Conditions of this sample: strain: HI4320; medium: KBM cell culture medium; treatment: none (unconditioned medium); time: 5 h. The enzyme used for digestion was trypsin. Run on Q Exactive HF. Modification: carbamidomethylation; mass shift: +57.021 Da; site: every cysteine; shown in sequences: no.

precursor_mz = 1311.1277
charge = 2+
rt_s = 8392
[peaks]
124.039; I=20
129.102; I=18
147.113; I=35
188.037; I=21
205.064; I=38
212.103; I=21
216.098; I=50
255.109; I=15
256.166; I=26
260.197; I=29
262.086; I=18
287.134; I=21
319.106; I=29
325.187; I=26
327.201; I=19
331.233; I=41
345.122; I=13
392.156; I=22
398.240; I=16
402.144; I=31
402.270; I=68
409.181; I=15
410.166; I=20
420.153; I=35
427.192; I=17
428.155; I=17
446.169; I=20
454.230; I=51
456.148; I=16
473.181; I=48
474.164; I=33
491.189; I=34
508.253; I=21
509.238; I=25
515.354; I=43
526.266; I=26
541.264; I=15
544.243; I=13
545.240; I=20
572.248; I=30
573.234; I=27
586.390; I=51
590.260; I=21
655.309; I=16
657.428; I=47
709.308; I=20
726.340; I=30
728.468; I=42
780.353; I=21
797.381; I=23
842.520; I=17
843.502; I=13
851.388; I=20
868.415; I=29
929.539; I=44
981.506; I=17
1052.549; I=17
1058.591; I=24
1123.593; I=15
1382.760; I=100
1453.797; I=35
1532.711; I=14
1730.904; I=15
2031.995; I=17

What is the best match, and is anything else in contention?
GM(ox)NTAVGDEGGYAPNLESNAAALAAIK, probability 99%

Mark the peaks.
147.113 [y(1)]; 260.197 [y(2)]; 331.233 [y(3)]; 402.270 [y(4)]; 515.354 [y(5)]; 586.390 [y(6)]; 657.428 [y(7)]; 728.468 [y(8)]; 929.539 [y(10)]; 1058.591 [y(11)]; 1382.760 [y(14)]; 1453.797 [y(15)]; 1730.904 [y(18)]; 2031.995 [y(21)]; 205.064 [b(2)]; 319.106 [b(3)]; 420.153 [b(4)]; 491.189 [b(5)]; 590.260 [b(6)]; 129.102 [y(1)-H2O]; 255.109 [b(3)-CH4SO]; 402.144 [b(4)-H2O]; 427.192 [b(5)-CH4SO]; 473.181 [b(5)-H2O]; 474.164 [b(5)-NH3]; 572.248 [b(6)-H2O]; 573.234 [b(6)-NH3]; 212.103 [PN internal]; 216.098 [NT internal]; 256.166 [AAL internal]; 262.086 [M(ox)N internal]; 287.134 [NTA internal]; 325.187 [PNL internal]; 327.201 [AAAL internal]; 454.230 [PNLE internal]; 541.264 [PNLES internal]

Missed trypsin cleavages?
No.

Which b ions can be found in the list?
b2, b3, b4, b5 and b6.

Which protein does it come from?
Enolase (eno, B4EUF7, Proteus mirabilis), residues 201 to 227.